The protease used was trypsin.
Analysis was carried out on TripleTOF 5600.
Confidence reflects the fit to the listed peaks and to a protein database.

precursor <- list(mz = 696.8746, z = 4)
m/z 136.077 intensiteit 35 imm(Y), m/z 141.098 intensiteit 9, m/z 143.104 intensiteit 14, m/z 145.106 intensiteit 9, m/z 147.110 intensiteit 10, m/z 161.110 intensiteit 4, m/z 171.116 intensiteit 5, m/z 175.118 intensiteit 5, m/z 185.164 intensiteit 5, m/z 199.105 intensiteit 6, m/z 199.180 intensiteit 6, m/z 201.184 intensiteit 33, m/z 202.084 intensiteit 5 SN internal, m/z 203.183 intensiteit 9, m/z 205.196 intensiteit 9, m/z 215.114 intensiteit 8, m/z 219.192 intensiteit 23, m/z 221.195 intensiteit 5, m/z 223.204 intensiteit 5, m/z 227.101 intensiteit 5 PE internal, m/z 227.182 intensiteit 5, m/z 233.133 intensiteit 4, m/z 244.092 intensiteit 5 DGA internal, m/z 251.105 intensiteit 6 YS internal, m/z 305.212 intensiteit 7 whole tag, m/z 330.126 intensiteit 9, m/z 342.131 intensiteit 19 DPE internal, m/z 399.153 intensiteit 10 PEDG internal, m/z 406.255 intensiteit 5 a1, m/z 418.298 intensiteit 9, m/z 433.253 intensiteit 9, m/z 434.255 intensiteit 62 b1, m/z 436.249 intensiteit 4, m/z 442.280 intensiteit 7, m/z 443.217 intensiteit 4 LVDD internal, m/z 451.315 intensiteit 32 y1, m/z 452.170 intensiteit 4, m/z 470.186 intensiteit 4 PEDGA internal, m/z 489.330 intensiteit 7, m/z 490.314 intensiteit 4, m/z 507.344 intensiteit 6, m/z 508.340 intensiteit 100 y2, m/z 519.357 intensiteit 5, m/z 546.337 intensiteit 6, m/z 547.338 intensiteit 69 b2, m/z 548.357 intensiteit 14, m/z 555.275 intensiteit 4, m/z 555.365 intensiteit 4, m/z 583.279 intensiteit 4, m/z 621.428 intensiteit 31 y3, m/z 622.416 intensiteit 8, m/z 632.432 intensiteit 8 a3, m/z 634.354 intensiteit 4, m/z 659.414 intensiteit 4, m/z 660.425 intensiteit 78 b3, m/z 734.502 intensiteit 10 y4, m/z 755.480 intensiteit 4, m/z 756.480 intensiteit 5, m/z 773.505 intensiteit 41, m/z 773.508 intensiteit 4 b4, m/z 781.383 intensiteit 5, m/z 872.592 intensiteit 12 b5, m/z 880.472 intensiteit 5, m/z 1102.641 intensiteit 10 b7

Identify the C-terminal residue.
That is lysine (K).

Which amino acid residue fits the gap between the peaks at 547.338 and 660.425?
Peak-to-peak difference 113.087; matches leucine or isoleucine (L/I), residue mass 113.084.

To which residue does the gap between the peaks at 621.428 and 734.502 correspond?
The gap comes to 113.074. The residue that fits is leucine or isoleucine (L/I), residue mass 113.084.

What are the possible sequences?
[+304.2054]-EIILVDDYSNDPEDGALLGK[+304.2054]
Est. probability: 99%